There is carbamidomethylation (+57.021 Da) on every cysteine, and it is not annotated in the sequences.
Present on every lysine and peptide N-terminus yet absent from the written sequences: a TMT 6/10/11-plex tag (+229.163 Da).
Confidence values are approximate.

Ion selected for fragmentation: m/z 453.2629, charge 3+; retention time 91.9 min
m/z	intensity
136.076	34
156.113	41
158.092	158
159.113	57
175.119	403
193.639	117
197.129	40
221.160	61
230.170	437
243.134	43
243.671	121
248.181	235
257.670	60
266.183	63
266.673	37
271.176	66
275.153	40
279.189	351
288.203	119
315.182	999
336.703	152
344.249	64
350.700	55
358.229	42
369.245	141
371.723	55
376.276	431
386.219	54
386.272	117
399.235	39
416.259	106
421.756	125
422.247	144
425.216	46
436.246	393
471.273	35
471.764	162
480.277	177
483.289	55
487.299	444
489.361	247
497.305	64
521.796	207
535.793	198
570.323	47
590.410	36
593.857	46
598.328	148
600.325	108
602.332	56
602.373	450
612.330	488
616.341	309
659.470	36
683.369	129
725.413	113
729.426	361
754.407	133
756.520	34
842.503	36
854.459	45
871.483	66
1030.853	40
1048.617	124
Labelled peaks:
mz,ion
175.12,y1
288.20,y2
416.26,y3
487.30,y4
616.34,y5
729.43,y6
386.27,b1
193.64,b1++
257.67,b2++
315.18,b3++
371.72,b4++
871.48,b5
436.25,b5++
471.76,b6++
535.79,b7++
158.09,y1-NH3
271.18,y2-NH3
399.24,y3-NH3
598.33,y5-H2O
497.31,b2-NH3
612.33,b3-NH3
725.41,b4-NH3
854.46,b5-NH3
243.13,internal LE
230.17,whole tag
Best candidate: RQDLEAQIR 99%
PTMs: only the fixed ones
Monoisotopic mass: 1356.7677 Da
Matched intensity: 56%
Bonds covered: 8 of 8
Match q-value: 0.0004
Protein's organism: Homo sapiens
Order not fixed by the main ion series: none

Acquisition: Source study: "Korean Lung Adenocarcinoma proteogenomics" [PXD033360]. Organism: Homo sapiens. Experimental condition: material: lung tissue; clinical group: never-smoker lung adenocarcinoma without EGFR or ALK alteration; extract: tryptic peptides, high-pH reversed-phase fraction, global proteome; fraction: 20. The digest was prepared with trypsin. How were the spectra acquired? On Q Exactive, using HCD.